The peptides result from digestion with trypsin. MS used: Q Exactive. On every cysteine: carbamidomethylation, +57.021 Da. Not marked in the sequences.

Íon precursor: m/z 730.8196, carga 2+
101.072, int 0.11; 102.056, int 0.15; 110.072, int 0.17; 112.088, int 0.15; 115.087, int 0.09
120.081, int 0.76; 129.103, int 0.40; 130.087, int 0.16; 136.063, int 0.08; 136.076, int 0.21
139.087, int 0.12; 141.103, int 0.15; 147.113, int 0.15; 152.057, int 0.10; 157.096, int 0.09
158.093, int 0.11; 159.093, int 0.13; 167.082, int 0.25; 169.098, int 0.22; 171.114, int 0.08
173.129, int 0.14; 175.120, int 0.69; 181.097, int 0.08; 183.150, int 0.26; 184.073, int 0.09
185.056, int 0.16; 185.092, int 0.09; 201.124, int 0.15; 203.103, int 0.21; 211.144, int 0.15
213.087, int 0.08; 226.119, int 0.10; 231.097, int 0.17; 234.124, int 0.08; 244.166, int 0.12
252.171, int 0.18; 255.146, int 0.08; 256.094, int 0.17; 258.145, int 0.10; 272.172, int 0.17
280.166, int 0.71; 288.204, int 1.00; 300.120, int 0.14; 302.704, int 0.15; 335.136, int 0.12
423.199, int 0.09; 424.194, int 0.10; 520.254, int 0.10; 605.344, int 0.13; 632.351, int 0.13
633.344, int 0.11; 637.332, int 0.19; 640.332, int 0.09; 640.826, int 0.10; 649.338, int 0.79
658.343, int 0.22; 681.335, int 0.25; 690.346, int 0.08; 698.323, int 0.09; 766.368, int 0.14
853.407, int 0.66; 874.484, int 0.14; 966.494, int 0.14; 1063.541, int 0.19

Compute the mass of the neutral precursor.
Computed: 1459.625 Da. Method: (m/z − 1.00728) × 2.

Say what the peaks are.
y1 (175.120), y2 (288.204), y5 (637.332), y6 (766.368), y7 (853.407), y8 (966.494), y9 (1063.541), b2 (231.097), y1-NH3 (158.093), b2-H2O (213.087), b3-H3PO4 (300.120), a2 (203.103), immonium E (102.056), immonium R-NH3 (112.088), immonium F (120.081)

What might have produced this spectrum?
TES(+79.97)PLSEFSDLR
Confidence: firm, 98%
Alternatives: nothing close

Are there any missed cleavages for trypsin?
None were missed.

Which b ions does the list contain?
b2.

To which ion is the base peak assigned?
For m/z 288.204, the assignment is y2: the last 2 residues (LR), charge 1+.

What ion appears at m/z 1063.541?
At m/z 1063.541 the ion is y9, which denotes the last 9 residues (PLSEFSDLR), charge 1+.